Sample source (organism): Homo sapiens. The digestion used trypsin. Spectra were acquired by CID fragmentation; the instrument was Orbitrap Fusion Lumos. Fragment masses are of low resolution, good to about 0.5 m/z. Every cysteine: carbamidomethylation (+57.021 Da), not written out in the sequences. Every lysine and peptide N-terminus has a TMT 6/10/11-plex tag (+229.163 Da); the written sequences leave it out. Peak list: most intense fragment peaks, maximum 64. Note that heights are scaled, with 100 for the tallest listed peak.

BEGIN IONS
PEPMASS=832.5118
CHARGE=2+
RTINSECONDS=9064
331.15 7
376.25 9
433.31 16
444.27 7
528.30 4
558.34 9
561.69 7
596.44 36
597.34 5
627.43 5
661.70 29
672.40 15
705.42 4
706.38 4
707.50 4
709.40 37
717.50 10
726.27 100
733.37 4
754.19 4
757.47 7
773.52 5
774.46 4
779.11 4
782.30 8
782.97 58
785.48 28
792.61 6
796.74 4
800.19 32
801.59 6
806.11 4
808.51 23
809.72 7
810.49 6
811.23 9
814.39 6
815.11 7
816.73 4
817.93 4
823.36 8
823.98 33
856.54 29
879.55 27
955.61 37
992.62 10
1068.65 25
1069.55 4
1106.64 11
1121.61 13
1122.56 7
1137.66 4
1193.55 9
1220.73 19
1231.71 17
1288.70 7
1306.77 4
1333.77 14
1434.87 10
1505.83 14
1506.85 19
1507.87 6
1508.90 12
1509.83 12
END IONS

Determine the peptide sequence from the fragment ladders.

The 2+ precursor at m/z 832.5118 corresponds to a neutral mass of 1663.009 Da.

Start at 19.018 (water plus a proton) and follow the y series from the C-terminus:
y1 376.25: +357.23 = K(+229.16)
y2 433.31: +57.06 = G
y3 596.44: +163.13 = Y
y4 709.40: +112.96 = L/I
y5 808.51: +99.11 = V
y6 879.55: +71.04 = A
y7 992.62: +113.07 = L/I
y8 1106.64: +114.02 = N
y9 1220.73: +114.09 = N
y10 1333.77: +113.04 = L/I
Subtract the last y ion from the whole peptide (MH+): 330.25 = T with the terminal +229.16

Take a proton (1.007) as the start and read the b series from the N-terminus:
b1 331.15: +330.14 = T with the terminal +229.16
b2 444.27: +113.12 = L/I
b3 558.34: +114.07 = N
b4 672.40: +114.06 = N
b5 785.48: +113.08 = L/I
b6 856.54: +71.06 = A
b7 955.61: +99.07 = V
b8 1068.65: +113.04 = L/I
b9 1231.71: +163.06 = Y
b10 1288.70: +56.99 = G
Between the last b ion and the whole peptide (MH+ - H2O): 357.31 = K(+229.16)

The peptide assignment is TLNNLAVLYGK, for which the calculated mass is 1663.007 Da. Caveat: nothing in these steps tells L from I.

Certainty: very high, 99%
Matched peaks: 331.15 is b1, 376.25 is y1, 433.31 is y2, 444.27 is b2, 558.34 is b3, 596.44 is y3, 597.34 is y3 isotope, 672.40 is b4, 709.40 is y4, 757.47 is a5, 785.48 is b5, 808.51 is y5, 823.98 is prec-H2O²⁺, 856.54 is b6, 879.55 is y6, 955.61 is b7, 992.62 is y7, 1068.65 is b8, 1069.55 is b8 isotope, 1106.64 is y8, 1220.73 is y9, 1231.71 is b9, 1288.70 is b10, 1333.77 is y10